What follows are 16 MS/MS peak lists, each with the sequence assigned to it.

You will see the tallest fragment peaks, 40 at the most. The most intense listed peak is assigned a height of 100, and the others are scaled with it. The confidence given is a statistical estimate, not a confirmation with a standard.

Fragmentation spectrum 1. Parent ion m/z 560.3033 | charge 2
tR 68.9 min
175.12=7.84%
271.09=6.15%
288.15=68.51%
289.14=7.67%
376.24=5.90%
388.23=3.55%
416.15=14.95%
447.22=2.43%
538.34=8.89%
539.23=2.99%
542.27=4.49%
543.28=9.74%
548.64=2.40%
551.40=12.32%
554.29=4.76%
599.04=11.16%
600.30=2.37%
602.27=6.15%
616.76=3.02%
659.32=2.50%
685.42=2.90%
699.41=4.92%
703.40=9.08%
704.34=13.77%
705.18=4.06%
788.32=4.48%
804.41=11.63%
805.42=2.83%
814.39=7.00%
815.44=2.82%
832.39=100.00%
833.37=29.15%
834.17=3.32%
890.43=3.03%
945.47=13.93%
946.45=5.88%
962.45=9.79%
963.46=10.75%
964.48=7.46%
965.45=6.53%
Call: (tmt)-GEWTELR 99%
Peak assignments:
175.12  y1+
271.09  y2-NH3+
288.15  y2+
388.23  a2+
416.15  b2+
551.40  p-H2O++
602.27  b3+
685.42  b4-H2O+
703.40  b4+
704.34  y5+
705.18  y5+ isotope
804.41  a5+
814.39  b5-H2O+
832.39  b5+
833.37  y6+
834.17  y6+ isotope
945.47  b6+
946.45  b6+ isotope

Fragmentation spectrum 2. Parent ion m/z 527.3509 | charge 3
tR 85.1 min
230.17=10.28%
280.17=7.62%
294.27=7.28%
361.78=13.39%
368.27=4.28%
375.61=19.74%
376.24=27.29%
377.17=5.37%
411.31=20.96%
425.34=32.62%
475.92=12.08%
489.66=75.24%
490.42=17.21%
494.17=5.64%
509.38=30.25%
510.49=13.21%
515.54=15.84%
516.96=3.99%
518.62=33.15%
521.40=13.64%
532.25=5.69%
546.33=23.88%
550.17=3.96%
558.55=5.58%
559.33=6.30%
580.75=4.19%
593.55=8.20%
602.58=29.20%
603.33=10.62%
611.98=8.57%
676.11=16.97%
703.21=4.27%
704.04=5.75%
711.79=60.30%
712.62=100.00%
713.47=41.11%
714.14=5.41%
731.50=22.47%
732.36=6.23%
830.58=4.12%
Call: (tmt)-K(tmt)YVELLK(tmt) 99%
Peak assignments:
294.27  b1++
376.24  y1+
377.17  y1+ isotope
425.34  b3++
489.66  y2+ or b4++
521.40  p-H2O+++
546.33  b5++
602.58  y3+
731.50  y4+
732.36  y4+ isotope
830.58  y5+

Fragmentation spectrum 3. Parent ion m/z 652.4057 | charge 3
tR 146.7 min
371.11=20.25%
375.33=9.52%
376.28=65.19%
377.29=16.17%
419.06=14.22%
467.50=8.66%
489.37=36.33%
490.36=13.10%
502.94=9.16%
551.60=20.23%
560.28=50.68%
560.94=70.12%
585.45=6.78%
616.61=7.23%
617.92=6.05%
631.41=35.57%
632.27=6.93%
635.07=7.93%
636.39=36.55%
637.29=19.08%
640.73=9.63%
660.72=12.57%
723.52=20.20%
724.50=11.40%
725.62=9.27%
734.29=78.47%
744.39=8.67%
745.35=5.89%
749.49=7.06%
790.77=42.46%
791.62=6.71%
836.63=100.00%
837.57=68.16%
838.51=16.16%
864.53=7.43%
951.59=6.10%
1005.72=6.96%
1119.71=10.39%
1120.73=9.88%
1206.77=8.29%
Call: (tmt)-LLGPLLPASDLM(ox)LK(tmt) 99%
Peak assignments:
375.33  y4++
376.28  y1+
377.29  y1+ isotope
419.06  b6++
467.50  b7++
489.37  y2+
490.36  y2+ isotope
502.94  b8++ or y7-H2O++
560.28  y8++
636.39  y3+
637.29  y3+ isotope
660.72  b11++
723.52  b5+
724.50  b5+ isotope
734.29  b12++
749.49  y4+
790.77  b13++
836.63  b6+
837.57  b6+ isotope
864.53  y5+
951.59  y6+
1119.71  y8+
1206.77  b10+

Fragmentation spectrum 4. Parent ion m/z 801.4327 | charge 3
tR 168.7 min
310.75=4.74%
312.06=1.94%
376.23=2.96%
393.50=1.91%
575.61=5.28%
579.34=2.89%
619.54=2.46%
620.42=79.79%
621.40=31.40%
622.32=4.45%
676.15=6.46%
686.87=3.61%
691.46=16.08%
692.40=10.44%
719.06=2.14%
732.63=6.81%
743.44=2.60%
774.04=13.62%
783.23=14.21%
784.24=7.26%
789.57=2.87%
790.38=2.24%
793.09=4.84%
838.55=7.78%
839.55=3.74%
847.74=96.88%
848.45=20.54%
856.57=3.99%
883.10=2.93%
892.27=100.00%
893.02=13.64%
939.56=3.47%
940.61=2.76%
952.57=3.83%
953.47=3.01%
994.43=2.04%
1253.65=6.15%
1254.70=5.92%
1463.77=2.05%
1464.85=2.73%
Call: (tmt)-YWPLYGEDPITFAPFK(tmt) 99%
Peak assignments:
310.75  y3++
376.23  y1+
575.61  y8++
579.34  b2+
620.42  y3+
621.40  y3+ isotope
691.46  y4+
732.63  b10++
774.04  b11-H2O++
783.23  b11++
789.57  b4+
838.55  y5+
839.55  y5+ isotope
847.74  b12-H2O++
856.57  b12++
883.10  b13-H2O++
892.27  b13++
939.56  y6+
952.57  b5+
1253.65  b8+
1254.70  b8+ isotope
1463.77  b10+

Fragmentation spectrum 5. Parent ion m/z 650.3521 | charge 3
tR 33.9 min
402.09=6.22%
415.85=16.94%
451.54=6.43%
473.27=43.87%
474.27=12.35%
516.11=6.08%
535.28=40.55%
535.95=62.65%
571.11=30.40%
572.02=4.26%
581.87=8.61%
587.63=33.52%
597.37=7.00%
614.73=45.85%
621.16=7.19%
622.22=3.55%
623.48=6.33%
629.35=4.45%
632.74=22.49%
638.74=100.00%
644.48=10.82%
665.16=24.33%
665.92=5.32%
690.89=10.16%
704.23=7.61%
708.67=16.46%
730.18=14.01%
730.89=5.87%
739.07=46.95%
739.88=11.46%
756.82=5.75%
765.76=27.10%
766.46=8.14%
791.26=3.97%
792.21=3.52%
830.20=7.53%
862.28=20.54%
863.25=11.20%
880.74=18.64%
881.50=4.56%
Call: (ac)-M(ox)TENSTSAPAAK(tmt)PK(tmt) 99%
Peak assignments:
402.09  b3-H2O+
415.85  y3++
473.27  y2+
474.27  y2+ isotope
535.28  y6++
571.11  y7++
587.63  y13+++
614.73  y8++
621.16  b5+
622.22  b5+ isotope
644.48  p-H2O+++
665.16  y9++
704.23  b6-H2O+
708.67  y10++
739.07  b12++
765.76  y11++
791.26  b7-H2O+
830.20  y12++
862.28  b8-H2O+
863.25  b8-H2O+ isotope
880.74  y13++

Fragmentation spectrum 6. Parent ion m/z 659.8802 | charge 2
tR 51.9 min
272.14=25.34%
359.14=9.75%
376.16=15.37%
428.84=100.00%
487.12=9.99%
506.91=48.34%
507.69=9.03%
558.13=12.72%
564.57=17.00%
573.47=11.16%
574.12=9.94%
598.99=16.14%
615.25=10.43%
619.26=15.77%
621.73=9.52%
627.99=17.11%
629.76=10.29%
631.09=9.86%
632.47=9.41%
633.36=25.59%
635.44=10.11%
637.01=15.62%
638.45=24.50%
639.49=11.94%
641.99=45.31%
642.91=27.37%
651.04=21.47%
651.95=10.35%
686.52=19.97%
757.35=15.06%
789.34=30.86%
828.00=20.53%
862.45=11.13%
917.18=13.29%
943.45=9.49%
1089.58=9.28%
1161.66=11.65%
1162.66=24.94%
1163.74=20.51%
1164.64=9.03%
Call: (tmt)-EQAQAWK(tmt) 90%
Peak assignments:
359.14  b1+
376.16  y1+
487.12  b2+
558.13  b3+
615.25  y3-H2O+
633.36  y3+
651.04  p-H2O++
686.52  b4+
757.35  b5+
943.45  b6+

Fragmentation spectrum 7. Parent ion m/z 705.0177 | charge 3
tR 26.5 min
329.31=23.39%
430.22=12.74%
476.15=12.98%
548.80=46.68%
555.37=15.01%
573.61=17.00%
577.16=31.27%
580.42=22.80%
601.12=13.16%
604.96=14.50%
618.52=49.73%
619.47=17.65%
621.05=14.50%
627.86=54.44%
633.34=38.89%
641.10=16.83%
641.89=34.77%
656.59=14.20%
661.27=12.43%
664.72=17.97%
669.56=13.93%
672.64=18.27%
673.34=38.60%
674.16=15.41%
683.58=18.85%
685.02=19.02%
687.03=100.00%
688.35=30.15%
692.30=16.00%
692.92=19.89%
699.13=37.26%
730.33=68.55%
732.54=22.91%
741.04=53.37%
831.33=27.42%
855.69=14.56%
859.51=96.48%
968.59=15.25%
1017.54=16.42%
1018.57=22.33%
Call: (tmt)-GSSGPDTHQGTPEPC(cam)K(tmt) 90%
Peak assignments:
430.22  y5++
548.80  b9++
573.61  y8++
577.16  b10++
627.86  b11++
633.34  y3+
641.89  y9++
692.30  y10++
699.13  p-H2O+++
730.33  b6+
741.04  b13++
831.33  b7+
859.51  y5+
968.59  b8+
1017.54  y7+

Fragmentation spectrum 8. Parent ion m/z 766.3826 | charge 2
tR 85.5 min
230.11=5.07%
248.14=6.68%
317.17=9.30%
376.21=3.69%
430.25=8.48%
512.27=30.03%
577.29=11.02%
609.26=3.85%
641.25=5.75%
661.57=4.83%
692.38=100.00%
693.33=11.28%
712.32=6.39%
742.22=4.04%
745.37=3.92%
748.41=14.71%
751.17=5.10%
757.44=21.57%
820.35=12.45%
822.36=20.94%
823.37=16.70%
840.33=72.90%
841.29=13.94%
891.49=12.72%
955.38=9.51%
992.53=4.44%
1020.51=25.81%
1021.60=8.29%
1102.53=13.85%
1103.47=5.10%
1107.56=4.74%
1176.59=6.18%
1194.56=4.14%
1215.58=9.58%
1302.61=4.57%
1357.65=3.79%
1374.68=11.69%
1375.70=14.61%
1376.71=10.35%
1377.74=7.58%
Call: (tmt)-SLFDQAESSYR 99%
Peak assignments:
317.17  b1+
430.25  b2+
512.27  y4+
577.29  b3+
641.25  y5+
692.38  b4+
693.33  b4+ isotope
712.32  y6+
757.44  p-H2O++
820.35  b5+
822.36  y7-H2O+
840.33  y7+
841.29  y7+ isotope
891.49  b6+
955.38  y8+
992.53  a7+
1020.51  b7+
1021.60  b7+ isotope
1102.53  y9+
1103.47  y9+ isotope
1107.56  b8+
1176.59  b9-H2O+
1194.56  b9+
1215.58  y10+
1357.65  b10+

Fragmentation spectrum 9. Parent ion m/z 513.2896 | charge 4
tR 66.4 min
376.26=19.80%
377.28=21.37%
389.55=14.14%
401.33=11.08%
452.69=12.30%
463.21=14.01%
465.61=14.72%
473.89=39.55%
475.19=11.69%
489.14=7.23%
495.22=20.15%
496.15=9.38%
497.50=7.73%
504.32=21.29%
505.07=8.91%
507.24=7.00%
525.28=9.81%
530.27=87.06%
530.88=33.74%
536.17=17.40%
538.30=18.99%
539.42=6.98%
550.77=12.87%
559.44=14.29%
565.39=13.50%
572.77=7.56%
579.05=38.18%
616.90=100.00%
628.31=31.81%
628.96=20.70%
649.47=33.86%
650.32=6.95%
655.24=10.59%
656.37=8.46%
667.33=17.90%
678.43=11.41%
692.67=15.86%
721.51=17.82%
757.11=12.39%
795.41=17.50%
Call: (tmt)-RPNYGEIPVQEHLLR 99%
Peak assignments:
401.33  y3+
473.89  b6++
530.27  b7++
538.30  y4+
539.42  y4+ isotope
579.05  b8++
628.31  b9++
667.33  y5+
692.67  b10++
757.11  b11++
795.41  y6+

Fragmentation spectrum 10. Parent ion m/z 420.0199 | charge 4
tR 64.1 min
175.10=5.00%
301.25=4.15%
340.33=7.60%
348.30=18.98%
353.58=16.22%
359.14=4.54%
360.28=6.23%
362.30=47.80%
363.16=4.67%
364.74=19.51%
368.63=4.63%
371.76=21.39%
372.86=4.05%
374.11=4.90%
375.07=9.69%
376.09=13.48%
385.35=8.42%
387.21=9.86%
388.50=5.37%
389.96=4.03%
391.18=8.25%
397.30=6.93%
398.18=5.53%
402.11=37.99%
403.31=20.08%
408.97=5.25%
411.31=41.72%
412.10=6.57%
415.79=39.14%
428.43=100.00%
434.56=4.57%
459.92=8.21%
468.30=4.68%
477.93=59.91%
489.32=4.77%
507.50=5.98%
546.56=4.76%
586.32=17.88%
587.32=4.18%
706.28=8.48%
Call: (tmt)-ELNHVLPLK(tmt)R 99%
Peak assignments:
175.10  y1+
359.14  b1+
362.30  b4++
364.74  y7+++
371.76  y4++
415.79  p-H2O++++
428.43  y5++
468.30  b6++
477.93  y6++
546.56  y7++
586.32  b3+
587.32  b3+ isotope
706.28  b4-NH3+

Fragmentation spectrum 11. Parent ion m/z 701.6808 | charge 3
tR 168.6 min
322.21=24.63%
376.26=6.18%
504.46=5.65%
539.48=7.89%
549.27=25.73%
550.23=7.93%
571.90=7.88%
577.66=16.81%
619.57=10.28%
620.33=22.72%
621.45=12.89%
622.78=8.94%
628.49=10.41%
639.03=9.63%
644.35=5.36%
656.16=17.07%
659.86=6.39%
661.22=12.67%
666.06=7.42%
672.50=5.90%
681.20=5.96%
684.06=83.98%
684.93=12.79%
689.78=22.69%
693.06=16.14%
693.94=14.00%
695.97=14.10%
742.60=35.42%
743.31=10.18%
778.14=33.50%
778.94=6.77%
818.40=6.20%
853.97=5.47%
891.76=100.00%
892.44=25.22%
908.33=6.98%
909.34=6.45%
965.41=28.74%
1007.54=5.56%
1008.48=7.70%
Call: (tmt)-GM(ox)SEEEVFTEVANLFR 90%
Peak assignments:
322.21  y2+
549.27  y4+
550.23  y4+ isotope
577.66  b8++
620.33  y5+
628.49  b9++
684.06  b10-H2O++
693.06  b10++
695.97  p-H2O+++
742.60  b11++
778.14  b12++
891.76  b14++
908.33  b6+
965.41  b15++
1007.54  b7+

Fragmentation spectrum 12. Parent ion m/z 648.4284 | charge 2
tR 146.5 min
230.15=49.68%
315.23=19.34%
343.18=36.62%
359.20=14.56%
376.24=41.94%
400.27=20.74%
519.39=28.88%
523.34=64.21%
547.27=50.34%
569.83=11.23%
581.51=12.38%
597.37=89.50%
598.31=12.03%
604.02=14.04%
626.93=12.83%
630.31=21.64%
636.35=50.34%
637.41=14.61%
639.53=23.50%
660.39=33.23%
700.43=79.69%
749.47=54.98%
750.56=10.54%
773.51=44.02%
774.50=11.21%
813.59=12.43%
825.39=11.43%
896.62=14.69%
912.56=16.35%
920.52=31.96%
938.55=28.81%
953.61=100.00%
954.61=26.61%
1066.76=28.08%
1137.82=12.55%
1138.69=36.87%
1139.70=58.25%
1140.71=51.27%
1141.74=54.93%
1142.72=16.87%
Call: (tmt)-IGFLLFK(tmt) 99%
Peak assignments:
315.23  a1+
343.18  b1+
359.20  y1-NH3+
376.24  y1+
400.27  b2+
519.39  a3+
523.34  y2+
547.27  b3+
636.35  y3+
637.41  y3+ isotope
639.53  p-H2O++
660.39  b4+
749.47  y4+
750.56  y4+ isotope
773.51  b5+
774.50  b5+ isotope
896.62  y5+
920.52  b6+
953.61  y6+
954.61  y6+ isotope

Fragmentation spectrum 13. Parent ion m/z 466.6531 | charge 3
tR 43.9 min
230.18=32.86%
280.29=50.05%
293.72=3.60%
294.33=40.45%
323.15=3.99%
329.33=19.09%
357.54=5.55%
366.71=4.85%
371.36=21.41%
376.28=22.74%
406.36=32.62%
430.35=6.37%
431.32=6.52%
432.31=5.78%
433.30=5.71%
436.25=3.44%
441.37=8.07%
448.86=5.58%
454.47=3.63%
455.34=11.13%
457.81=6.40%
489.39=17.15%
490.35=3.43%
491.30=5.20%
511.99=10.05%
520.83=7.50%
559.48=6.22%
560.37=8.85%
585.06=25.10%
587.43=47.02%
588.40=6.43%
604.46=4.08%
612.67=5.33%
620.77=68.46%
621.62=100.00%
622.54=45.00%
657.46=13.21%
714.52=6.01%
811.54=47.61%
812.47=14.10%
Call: (tmt)-K(tmt)PGPALK(tmt) 99%
Peak assignments:
294.33  b1++
329.33  y4++
371.36  b3++
376.28  y1+
406.36  y6++
455.34  b5++
489.39  y2+
490.35  y2+ isotope
511.99  b6++
559.48  a1+
560.37  y3+
587.43  b1+
588.40  b1+ isotope
657.46  y4+
714.52  y5+
811.54  y6+
812.47  y6+ isotope

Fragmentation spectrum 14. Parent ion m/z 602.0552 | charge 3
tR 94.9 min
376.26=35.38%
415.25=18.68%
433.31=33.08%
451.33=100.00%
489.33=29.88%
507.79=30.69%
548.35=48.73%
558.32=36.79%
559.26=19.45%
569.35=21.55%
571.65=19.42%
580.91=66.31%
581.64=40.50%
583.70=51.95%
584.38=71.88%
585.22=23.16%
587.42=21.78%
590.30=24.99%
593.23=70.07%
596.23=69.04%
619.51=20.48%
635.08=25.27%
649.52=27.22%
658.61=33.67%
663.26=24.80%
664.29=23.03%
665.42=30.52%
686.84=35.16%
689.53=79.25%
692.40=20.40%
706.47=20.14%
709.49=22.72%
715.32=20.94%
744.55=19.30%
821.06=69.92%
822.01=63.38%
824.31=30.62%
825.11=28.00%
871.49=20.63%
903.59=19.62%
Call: (tmt)-K(tmt)AQDLTSLLK(tmt) 99%
Peak assignments:
376.26  y1+
451.33  b4++
489.33  y2+
507.79  b5++
558.32  b6++
584.38  y3-H2O+
585.22  y3-H2O+ isotope
587.42  b1+
596.23  p-H2O+++
649.52  b8-H2O++
658.61  b8++ or b2+
689.53  y4+
715.32  b9++
903.59  y6+

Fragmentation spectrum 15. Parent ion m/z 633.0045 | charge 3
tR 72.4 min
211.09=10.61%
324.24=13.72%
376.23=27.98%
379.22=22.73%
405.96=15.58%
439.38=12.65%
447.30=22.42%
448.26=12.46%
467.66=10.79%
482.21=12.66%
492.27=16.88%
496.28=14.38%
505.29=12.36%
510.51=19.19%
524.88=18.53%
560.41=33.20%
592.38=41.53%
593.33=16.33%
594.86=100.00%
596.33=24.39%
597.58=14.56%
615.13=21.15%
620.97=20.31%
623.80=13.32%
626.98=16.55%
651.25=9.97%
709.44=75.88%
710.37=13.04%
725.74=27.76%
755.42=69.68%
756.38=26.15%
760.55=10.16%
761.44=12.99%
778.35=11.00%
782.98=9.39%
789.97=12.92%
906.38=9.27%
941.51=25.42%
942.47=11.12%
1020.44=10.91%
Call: (tmt)-GPLVLPAGGGAQDESGSR 90%
Peak assignments:
405.96  y4+
482.21  y10++
496.28  b9++
524.88  b10++
560.41  b11++
594.86  y13++
596.33  b4+
626.98  p-H2O+++
651.25  y14++
709.44  b5+
710.37  b5+ isotope
778.35  y7+
789.97  b15++
906.38  y9+
1020.44  y11+

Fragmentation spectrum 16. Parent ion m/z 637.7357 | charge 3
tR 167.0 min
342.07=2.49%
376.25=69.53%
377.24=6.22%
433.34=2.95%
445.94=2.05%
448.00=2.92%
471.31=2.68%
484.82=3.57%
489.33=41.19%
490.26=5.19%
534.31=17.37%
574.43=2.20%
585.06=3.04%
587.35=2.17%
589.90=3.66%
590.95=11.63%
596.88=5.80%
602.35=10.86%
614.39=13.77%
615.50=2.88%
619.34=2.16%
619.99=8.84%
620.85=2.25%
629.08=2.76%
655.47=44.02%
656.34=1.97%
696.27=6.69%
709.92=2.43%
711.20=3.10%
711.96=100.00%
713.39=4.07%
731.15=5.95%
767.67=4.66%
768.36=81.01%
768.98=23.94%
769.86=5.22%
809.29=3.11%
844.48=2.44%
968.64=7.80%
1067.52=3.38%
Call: (tmt)-GDLVPSGIVLELLK(tmt) 99%
Peak assignments:
376.25  y1+
377.24  y1+ isotope
471.31  y2-H2O+
484.82  b8++
489.33  y2+
490.26  y2+ isotope
534.31  b9++
590.95  b10++
602.35  y3+
614.39  b4+
615.50  b4+ isotope
655.47  b11++
711.96  b12++
713.39  y4-H2O+
768.36  b13++
844.48  y5+
968.64  b8+
1067.52  b9+

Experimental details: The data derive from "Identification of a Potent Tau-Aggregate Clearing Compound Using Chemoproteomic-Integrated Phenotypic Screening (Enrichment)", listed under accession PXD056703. This sample is of Homo sapiens origin. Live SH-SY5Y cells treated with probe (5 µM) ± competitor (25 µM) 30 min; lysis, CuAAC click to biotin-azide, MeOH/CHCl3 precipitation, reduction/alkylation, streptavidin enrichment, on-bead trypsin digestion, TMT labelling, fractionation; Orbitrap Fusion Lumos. Conditions of this sample: strain: SH-SY5Y; material: cell lysate; extract: streptavidin enrichment of probe-labelled proteins. Cleavage enzyme: trypsin. MS instrument: Orbitrap Fusion Lumos | fragmentation: CID. Low-resolution MS/MS; allow 0.5 m/z on fragment masses.